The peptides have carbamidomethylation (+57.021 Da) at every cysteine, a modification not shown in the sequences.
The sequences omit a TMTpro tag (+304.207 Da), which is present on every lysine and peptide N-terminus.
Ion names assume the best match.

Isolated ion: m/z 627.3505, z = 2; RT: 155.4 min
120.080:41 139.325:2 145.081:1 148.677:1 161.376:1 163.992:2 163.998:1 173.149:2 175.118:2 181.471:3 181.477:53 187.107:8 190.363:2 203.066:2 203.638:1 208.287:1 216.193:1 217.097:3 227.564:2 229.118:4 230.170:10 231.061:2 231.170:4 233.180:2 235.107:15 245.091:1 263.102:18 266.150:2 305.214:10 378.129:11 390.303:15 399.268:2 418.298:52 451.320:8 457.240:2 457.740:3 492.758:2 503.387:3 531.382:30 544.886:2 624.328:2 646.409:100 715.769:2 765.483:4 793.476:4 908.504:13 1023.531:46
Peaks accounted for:
231.170  y2
418.298  b1
531.382  b2
646.409  b3
793.476  b4
908.504  b5
1023.531  b6
390.303  a1
503.387  a2
765.483  a4
203.066  int(DD-CO)
229.118  int(LD)
231.061  int(DD)
235.107  int(DF-CO)
263.102  int(DF)
378.129  int(DFD)
120.080  Imm-F
305.214  intact tag
Putative IDs:
#1 LLDFDDVL - good
Chemical formula: C52[13C]7H93N9[15N]2O18 | Calculated mass: 1252.6876 Da | Precursor mass error: -0.9 ppm | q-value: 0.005

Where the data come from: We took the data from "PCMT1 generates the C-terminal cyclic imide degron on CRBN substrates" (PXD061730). The study covers Homo sapiens and Mus musculus. The enzyme used for digestion was trypsin. Note that the data were acquired on Orbitrap Eclipse with HCD fragmentation.